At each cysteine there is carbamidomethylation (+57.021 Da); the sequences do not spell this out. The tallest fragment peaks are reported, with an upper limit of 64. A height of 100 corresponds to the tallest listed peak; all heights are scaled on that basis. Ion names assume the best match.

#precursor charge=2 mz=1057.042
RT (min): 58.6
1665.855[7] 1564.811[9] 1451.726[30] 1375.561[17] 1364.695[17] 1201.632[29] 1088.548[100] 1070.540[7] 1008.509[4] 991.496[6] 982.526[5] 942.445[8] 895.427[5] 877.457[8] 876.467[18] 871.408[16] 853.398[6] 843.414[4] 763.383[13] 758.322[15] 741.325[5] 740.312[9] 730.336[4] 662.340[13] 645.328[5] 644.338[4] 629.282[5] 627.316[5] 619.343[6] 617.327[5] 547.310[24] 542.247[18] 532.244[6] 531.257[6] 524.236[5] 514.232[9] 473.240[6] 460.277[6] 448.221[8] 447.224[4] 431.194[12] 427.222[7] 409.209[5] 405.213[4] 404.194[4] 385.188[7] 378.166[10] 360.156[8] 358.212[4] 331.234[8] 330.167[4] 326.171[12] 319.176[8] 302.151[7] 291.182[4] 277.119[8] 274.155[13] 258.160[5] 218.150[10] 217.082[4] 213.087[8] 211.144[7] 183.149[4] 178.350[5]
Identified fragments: 183.149 -> internal LP-CO | 211.144 -> internal LP | 213.087 -> internal PD | 217.082 -> internal TD | 218.150 -> y_2 | 277.119 -> internal FE | 291.182 -> a_2 | 302.151 -> b_2-NH3 | 319.176 -> b_2 | 326.171 -> internal LPD | 330.167 -> internal DLT | 331.234 -> y_3 | 360.156 -> internal FET-H2O | 378.166 -> internal FET | 427.222 -> internal PDLT | 431.194 -> b_3-NH3 | 448.221 -> b_3 | 460.277 -> y_4 | 531.257 -> b_4-H2O | 532.244 -> b_4-NH3 | 542.247 -> internal PDLTD | 547.310 -> y_5 | 629.282 -> internal PDLTDS | 644.338 -> b_5-H2O | 645.328 -> b_5-NH3 | 763.383 -> y_7 | 876.467 -> y_8 | 895.427 -> b_7-NH3 | 991.496 -> y_9 | 1008.509 -> b_8-NH3 | 1070.540 -> y_10-H2O | 1088.548 -> y_10 | 1201.632 -> y_11 | 1364.695 -> y_12 | 1564.811 -> y_14 | 1665.855 -> y_15
Peptide call: [Carbamyl]-KFETLSYLPDLTDSELAK
Match probability: 80%
Other contenders: K[Carbamyl]FETLSYLPDLTDSELAK 10%

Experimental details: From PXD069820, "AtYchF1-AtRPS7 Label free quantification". The biological material was derived from Arabidopsis thaliana. Experimental condition: material: whole seedlings; time: 11 days old. Protein cleavage by trypsin. Instrument = Orbitrap Fusion Lumos; fragmentation = HCD.